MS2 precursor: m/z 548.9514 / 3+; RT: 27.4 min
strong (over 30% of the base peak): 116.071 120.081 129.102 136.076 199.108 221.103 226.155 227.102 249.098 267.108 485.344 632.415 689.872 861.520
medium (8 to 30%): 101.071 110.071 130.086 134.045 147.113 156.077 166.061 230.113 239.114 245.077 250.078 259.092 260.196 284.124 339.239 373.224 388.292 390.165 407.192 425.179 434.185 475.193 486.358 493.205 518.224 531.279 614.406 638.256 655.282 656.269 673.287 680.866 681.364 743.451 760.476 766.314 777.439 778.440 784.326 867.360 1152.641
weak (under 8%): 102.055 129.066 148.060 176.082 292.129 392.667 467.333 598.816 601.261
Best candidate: EHPEYQTQFPKLK
P(correct): 99%
Theoretical neutral mass: 1643.8308 Da
Mass error: +1.0 ppm
Intensity explained: 78%
Cleavages seen: 10 of 12
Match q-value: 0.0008
Protein: Uncharacterized protein LOC108254074 (LOC108254074, A0A1S4EQP7)
Taxon: Diaphorina citri
Measured neutral mass: 1643.832 Da
Fragment ions:
| m/z | ion |
|---|---|
| 267.11 | b2 |
| 485.34 | y4 |
| 249.10 | b2-H2O |
| 227.10 | int. PE |
| 632.42 | y5 |
| 689.87 | y11++ |
| 226.16 | int. PK |
| 136.08 | imm. Y |
| 129.10 | y1-H2O |
| 120.08 | imm. F |
| 861.52 | y7 |
| 199.11 | int. PE-CO |
| 656.27 | b5 |
| 101.07 | imm. Q |
| 260.20 | y2 |
| 110.07 | imm. H |
| 390.17 | int. PEY |
| 784.33 | b6 |
| 493.21 | b4 |
| 681.36 | y11-NH3++ |
| 147.11 | y1 |
| 743.45 | y6-NH3 |
| 339.24 | int. PKL |
| 518.22 | int. PEYQ |
| 1152.64 | y9 |
| 434.19 | b7-H2O++ |
| 760.48 | y6 |
| 239.11 | a2 |
| 638.26 | b5-H2O |
| 680.87 | y11-H2O++ |
| 475.19 | b4-H2O |
| 388.29 | y3 |
| 130.09 | y1-NH3 |
| 867.36 | b7-H2O |
| 230.11 | int. QT |
| 373.22 | int. FPK |
| 766.31 | b6-H2O |
| 392.67 | b6++ |
| 102.06 | a1 |
| 292.13 | int. YQ |
| 467.33 | y4-H2O |

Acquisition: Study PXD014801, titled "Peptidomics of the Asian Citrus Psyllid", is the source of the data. Sample species: Diaphorina citri. Take into account that no protease digestion was applied to these peptides. Source instrument: Orbitrap Fusion Lumos.